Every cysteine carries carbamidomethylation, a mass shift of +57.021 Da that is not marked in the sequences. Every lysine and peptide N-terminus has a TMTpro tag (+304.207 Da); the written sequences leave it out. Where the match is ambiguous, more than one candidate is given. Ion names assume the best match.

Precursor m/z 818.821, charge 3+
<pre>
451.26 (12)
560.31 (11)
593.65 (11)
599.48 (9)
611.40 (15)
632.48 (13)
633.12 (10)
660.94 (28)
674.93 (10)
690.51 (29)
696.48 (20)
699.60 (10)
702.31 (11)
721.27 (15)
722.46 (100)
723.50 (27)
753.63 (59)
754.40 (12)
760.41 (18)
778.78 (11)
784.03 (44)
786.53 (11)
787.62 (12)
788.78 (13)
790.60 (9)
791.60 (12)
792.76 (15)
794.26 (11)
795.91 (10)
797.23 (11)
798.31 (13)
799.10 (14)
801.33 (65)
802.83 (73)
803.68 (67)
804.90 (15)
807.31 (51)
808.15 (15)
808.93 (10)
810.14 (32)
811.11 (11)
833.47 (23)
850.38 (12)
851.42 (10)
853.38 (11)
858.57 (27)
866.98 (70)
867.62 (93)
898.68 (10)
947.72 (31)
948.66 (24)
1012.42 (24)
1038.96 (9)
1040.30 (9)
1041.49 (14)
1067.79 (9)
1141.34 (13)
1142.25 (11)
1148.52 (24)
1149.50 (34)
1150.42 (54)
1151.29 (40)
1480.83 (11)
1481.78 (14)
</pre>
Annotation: y1 451.26, y4 722.46, y5 850.38, b5++ 611.40, b6++ 660.94, b7++ 696.48, b8++ 753.63, b10++ 866.98, y12++ or b9++ 802.83, y5-NH3 or b2-NH3 833.47, y4 M+1 723.50
Best candidate: LKQNEVANVQPSSK
Match confidence: confident
Other possibilities: -
Modified residues: only the fixed ones
Bond coverage: 7 of 13
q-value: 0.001
Precursor neutral mass: 2453.441 Da
Residues the ladder does not order: L1-E5, P11-S13

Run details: Species: Homo sapiens. Conditions of this sample: strain: HEK293A; material: cells; extract: streptavidin pulldown of biotinylated proteins; multiplexed conditions: Galphaq(Q209L)-TurboID, Galphaq(wild type)-TurboID, TurboID-CaaX control. The digesting enzyme was trypsin. How were the spectra acquired? On Orbitrap Fusion, using CID. MS2 resolution: low (0.5 m/z tolerance).